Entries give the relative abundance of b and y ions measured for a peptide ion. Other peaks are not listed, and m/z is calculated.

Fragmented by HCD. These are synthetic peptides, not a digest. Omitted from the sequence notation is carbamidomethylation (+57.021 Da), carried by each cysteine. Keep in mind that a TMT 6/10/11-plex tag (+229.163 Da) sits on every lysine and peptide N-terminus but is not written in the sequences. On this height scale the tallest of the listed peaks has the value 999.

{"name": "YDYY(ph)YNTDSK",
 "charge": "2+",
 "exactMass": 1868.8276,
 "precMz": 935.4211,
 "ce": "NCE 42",
 "x": [508.260, 463.308, 393.234, 671.324, 376.276, 578.335, 914.353, 679.382, 793.425, 956.489, 1191.460, 1077.417, 1407.534],
 "ab": [999, 699, 270, 240, 200, 100, 100, 90, 80, 50, 30, 20, 20],
 "annotation": ["b2+", "y2+", "b1+", "b3+", "y1+", "y3+", "b4+", "y4+", "y5+", "y6+", "b6+", "b5+", "b8+"]}

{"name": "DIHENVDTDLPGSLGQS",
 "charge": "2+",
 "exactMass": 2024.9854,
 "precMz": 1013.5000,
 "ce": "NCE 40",
 "x": [345.197, 634.801, 595.340, 458.281, 724.383, 838.426, 1268.596, 1052.521, 645.320, 937.494, 577.288, 234.108, 291.130, 1381.680, 106.050, 404.214, 691.344, 1153.569, 548.267],
 "ab": [999, 929, 916, 832, 652, 527, 444, 263, 250, 153, 83, 69, 55, 55, 42, 42, 42, 28, 14],
 "annotation": ["b1+", "b9++", "b3+", "b2+", "b4+", "b5+", "b9+", "b7+", "y7+", "b6+", "b8++", "y2+", "y3+", "b10+", "y1+", "y4+", "b10++", "b8+", "y6+"]}

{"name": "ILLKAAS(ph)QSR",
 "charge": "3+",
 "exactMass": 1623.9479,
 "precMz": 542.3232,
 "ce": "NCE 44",
 "x": [463.844, 175.119, 343.254, 456.338, 499.362, 569.422, 534.881, 262.151, 390.210],
 "ab": [999, 859, 859, 689, 659, 400, 200, 180, 170],
 "annotation": ["b4++", "y1+", "b1+", "b2+", "b5++", "b3+", "b6++", "y2+", "y3+"]}

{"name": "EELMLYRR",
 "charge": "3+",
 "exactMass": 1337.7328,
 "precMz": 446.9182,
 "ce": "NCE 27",
 "x": [426.250, 601.339, 488.255, 175.119, 582.818, 732.380, 490.771, 494.283, 607.367, 304.187, 359.213, 369.708, 845.464, 247.645, 331.220],
 "ab": [999, 899, 859, 599, 569, 480, 250, 250, 140, 120, 110, 100, 100, 70, 70],
 "annotation": ["y6++", "b3+", "b2+", "y1+", "b7++", "b4+", "y7++", "y3+", "y4+", "y4++", "b1+", "y5++", "b5+", "y3++", "y2+"]}

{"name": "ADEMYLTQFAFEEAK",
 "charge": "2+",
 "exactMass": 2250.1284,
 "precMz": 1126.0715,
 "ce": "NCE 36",
 "x": [376.276, 839.381, 416.234, 676.317, 545.277, 952.465, 447.313, 576.355, 301.207, 852.466, 923.504, 705.398, 1181.571, 1070.572, 1053.512, 1299.678, 1198.631, 1412.762, 1328.639, 1399.677],
 "ab": [999, 959, 919, 849, 689, 589, 579, 440, 430, 430, 360, 310, 270, 260, 190, 190, 110, 110, 100, 90],
 "annotation": ["y1+", "b5+", "b2+", "b4+", "b3+", "b6+", "y2+", "y3+", "b1+", "y5+", "y6+", "y4+", "b8+", "y7+", "b7+", "y9+", "y8+", "y10+", "b9+", "b10+"]}

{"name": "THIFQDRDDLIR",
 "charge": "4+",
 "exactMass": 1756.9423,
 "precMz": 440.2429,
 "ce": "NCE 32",
 "x": [589.302, 468.277, 515.767, 645.844, 401.287, 175.119, 331.218, 234.642, 394.225, 581.361, 451.738, 453.228, 679.339, 288.203, 291.184, 631.341, 735.881, 364.718],
 "ab": [999, 659, 270, 200, 150, 140, 140, 120, 110, 90, 50, 50, 50, 30, 30, 30, 20, 10],
 "annotation": ["y9++", "b2+", "y8++", "y10++", "y3+", "y1+", "b1+", "b2++", "y6++", "b3+", "y7++", "b9+++", "b9++", "y2+", "b3++", "y5+", "b10++", "b4++"]}

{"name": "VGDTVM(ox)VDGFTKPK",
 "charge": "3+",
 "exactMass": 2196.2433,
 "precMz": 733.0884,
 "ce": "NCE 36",
 "x": [568.366, 473.328, 501.287, 701.403, 329.239, 602.335, 415.797, 1062.534, 376.276, 931.634, 1135.724, 466.321, 1250.751, 625.879, 675.413, 848.989, 862.968, 848.439, 386.260, 539.855, 935.013, 947.507, 1078.703, 1349.819, 1119.555, 748.931, 798.465, 1266.624],
 "ab": [999, 769, 539, 270, 190, 170, 140, 130, 110, 110, 110, 100, 100, 90, 80, 80, 70, 60, 50, 50, 40, 30, 30, 30, 20, 10, 10, 10],
 "annotation": ["y6++", "y2+", "b3+", "b5+", "b1+", "b4+", "y3++", "b8+", "y1+", "y4+", "y6+", "y4++", "y7+", "y7++", "y8++", "y11++", "b12++", "b6+", "b2+", "y5++", "y13++", "b7+", "y5+", "y8+", "b9+", "y9++", "y10++", "b10+"]}

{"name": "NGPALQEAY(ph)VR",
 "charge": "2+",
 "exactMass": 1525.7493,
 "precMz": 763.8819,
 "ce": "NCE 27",
 "x": [344.213, 175.119, 401.235, 588.254, 682.409, 939.510, 1183.551, 569.324, 810.467, 717.297, 1352.645, 1126.529, 1010.547, 517.217, 958.439, 274.187, 845.355, 1253.577, 498.287],
 "ab": [999, 979, 589, 579, 380, 370, 310, 300, 280, 240, 240, 190, 150, 140, 140, 130, 110, 90, 50],
 "annotation": ["b1+", "y1+", "b2+", "y4+", "b5+", "b7+", "y10+", "b4+", "b6+", "y5+", "b10+", "y9+", "b8+", "y3+", "y7+", "y2+", "y6+", "b9+", "b3+"]}

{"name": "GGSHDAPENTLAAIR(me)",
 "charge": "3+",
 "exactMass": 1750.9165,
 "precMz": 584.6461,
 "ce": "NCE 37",
 "x": [342.169, 683.331, 377.688, 998.563, 284.656, 772.468, 754.368, 444.293, 189.135, 431.245, 557.377, 901.510, 658.425, 499.785, 568.304, 373.256, 344.213, 426.214, 547.757, 1069.600, 490.735, 598.281],
 "ab": [999, 300, 250, 220, 200, 160, 140, 130, 120, 120, 110, 110, 90, 70, 60, 40, 30, 30, 30, 30, 20, 10],
 "annotation": ["b5++", "b5+", "b6++", "y9+", "b4++", "y7+", "b6+", "y4+", "y1+", "b3+", "y5+", "y8+", "y6+", "y9++", "b4+", "y3+", "b2+", "b7++", "b9++", "y10+", "b8++", "b10++"]}

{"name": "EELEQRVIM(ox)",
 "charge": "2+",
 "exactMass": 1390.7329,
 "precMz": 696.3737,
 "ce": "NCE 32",
 "x": [730.382, 613.851, 507.775, 557.309, 601.339, 488.255, 359.213, 662.365, 858.441, 166.053, 279.137, 1033.535, 904.492, 791.408],
 "ab": [999, 869, 699, 460, 360, 310, 230, 230, 230, 130, 130, 130, 120, 40],
 "annotation": ["b4+", "b8++", "b6++", "b7++", "b3+", "b2+", "b1+", "y5+", "b5+", "y1+", "y2+", "y8+", "y7+", "y6+"]}

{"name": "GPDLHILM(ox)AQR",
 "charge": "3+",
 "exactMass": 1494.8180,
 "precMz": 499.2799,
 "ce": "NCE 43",
 "x": [499.271, 612.355, 375.211, 175.119, 287.192, 374.215, 634.334, 749.414, 521.250, 747.418, 303.178, 431.753, 384.244, 442.742, 261.129, 488.295],
 "ab": [999, 454, 132, 114, 73, 59, 50, 32, 23, 23, 18, 18, 14, 9, 5, 5],
 "annotation": ["b3+", "b4+", "b5++", "y1+", "b1+", "y3+", "y5+", "b5+", "y4+", "y6+", "y2+", "b6++", "b2+", "y7++", "y4++", "b7++"]}

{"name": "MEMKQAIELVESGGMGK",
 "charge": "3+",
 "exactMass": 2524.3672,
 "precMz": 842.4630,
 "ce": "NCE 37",
 "x": [710.391, 589.327, 553.807, 765.413, 645.869, 433.297, 376.276, 894.455, 766.933, 678.381, 490.253, 993.524, 1106.610, 489.779, 361.211, 621.359, 816.467, 564.338, 1177.647, 1235.650, 1419.774, 880.988, 978.552, 1290.731, 924.504, 1348.734, 1532.858, 981.526],
 "ab": [999, 709, 450, 430, 420, 370, 350, 350, 310, 300, 230, 230, 210, 140, 130, 130, 120, 110, 110, 110, 90, 70, 70, 60, 40, 40, 30, 20],
 "annotation": ["y12++", "b6++", "y9++", "y6+", "b7++", "y2+", "y1+", "y7+", "b9++", "y5+", "b2+", "y8+", "y9+", "b4++", "b1+", "y4+", "b10++", "y3+", "b6+", "y10+", "y12+", "b11++", "b4+", "b7+", "b12++", "y11+", "b9+", "b14++"]}

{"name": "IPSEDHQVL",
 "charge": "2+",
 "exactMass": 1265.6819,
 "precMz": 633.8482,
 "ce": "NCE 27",
 "x": [518.767, 568.301, 454.737, 908.468, 771.409, 343.254, 924.442, 359.229, 496.288, 656.382, 611.315, 132.102],
 "ab": [999, 799, 110, 110, 80, 70, 40, 30, 30, 30, 20, 10],
 "annotation": ["b7++", "b8++", "b6++", "b6+", "b5+", "b1+", "y8+", "y3+", "y4+", "b4+", "y5+", "y1+"]}